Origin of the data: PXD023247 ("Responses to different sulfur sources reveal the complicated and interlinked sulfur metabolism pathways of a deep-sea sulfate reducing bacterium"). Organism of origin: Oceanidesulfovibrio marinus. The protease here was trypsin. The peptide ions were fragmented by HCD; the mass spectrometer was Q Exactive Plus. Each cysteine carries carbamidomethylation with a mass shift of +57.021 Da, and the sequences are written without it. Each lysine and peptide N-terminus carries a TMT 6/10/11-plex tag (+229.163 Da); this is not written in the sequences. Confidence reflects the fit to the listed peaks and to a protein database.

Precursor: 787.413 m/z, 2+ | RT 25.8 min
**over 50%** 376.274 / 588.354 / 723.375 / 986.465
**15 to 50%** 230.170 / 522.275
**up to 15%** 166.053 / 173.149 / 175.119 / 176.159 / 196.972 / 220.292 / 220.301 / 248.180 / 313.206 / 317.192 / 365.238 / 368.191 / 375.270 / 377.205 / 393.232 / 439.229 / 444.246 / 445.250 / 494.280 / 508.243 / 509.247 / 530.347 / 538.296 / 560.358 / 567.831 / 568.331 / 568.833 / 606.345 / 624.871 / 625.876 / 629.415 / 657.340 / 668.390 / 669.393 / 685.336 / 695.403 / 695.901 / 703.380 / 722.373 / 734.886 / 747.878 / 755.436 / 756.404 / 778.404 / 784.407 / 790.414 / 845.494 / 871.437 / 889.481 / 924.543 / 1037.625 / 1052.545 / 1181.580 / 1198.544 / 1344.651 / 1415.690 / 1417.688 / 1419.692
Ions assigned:
376.27,y1
588.35,y3
703.38,y4
790.41,y5
889.48,y6
1052.55,y7
1181.58,y8
393.23,b1
522.28,b2
685.34,b3
784.41,b4
871.44,b5
986.47,b6
1198.54,b8
365.24,a1
494.28,a2
657.34,a3
778.40,parent-18^2+
230.17,cleaved tag
Peptide: YEYVSDPDK
Confidence in the match: firm
Runners-up: none close
Mods: only the fixed ones
Explained intensity: 64%
Backbone bonds with an ion: 7 of 8
Observed mass: 1572.811 Da
Residues whose order the peaks leave open: P7-D8